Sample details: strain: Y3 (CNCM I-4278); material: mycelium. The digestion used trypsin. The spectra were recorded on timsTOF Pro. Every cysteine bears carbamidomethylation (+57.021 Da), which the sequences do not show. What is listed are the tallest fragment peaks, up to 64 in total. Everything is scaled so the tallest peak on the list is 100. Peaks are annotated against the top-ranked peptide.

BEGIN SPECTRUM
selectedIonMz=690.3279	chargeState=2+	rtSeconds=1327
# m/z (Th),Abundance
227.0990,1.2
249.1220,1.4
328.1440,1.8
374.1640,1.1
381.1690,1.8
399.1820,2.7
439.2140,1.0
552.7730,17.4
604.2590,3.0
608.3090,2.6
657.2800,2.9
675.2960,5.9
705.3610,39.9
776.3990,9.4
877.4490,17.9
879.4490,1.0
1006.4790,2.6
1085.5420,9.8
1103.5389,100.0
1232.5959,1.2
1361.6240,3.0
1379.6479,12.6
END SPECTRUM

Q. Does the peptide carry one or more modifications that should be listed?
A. No, none to report.

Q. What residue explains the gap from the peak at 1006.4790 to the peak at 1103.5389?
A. With a residue mass of 97.0528, proline (P) matches the gap of 97.0599.

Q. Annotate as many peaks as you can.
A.
y6: 608.3090
y7 +P: 705.3610
y8 +A: 776.3990
y9 +T: 877.4490
y10 +E: 1006.4790
y11 +P: 1103.5389
y12 +E: 1232.5959
b3 +FEP: 374.1640
b5 +ET: 604.2590
b6 +A: 675.2960
y11-18: 1085.5420
b6-18: 657.2800
a2: 249.1220
precursor: 1379.6479
EP internal: 227.0990
PETA internal: 399.1820

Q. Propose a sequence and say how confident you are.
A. FEPETAPSGFAAR, probability 0.99